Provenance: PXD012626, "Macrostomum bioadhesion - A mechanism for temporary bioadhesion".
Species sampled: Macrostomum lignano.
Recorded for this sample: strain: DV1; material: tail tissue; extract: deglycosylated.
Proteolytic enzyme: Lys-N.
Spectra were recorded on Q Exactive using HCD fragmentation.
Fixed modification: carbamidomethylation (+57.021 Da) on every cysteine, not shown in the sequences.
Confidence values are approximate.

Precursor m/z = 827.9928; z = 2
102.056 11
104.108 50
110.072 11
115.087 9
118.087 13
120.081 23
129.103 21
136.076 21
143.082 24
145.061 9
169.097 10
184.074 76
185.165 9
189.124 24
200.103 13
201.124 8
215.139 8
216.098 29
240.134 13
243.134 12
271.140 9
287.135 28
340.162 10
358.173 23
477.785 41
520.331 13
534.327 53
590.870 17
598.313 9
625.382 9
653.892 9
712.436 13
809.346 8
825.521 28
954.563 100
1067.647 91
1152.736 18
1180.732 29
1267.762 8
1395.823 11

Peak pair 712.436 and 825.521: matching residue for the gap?
They sit 113.085 apart, and that matches leucine or isoleucine (L/I) (residue mass 113.084).

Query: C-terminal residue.
It is valine (V).

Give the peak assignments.
imm(E) 102.056
int(AA-CO) 115.087
y1 118.087
int(AA) 143.082
int(SG) 145.061
a2 185.165
y2 189.124
int(GAA) 200.103
int(IS) 201.124
int(IT) 215.139
int(SGA) 216.098
int(EL) 243.134
int(GAAA) 271.140
int(SGAA) 287.135
b8^2 477.785
b9^2 534.327
b10^2 590.870
b11-H2O^2 625.382
b12-H2O^2 653.892
b6 712.436
b7 825.521
b8 954.563
b9 1067.647
a10 1152.736
b10 1180.732
b11 1267.762
b13 1395.823

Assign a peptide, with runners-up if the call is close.
VITRELIEIISGAAAV (0.99)

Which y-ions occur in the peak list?
y1 and y2.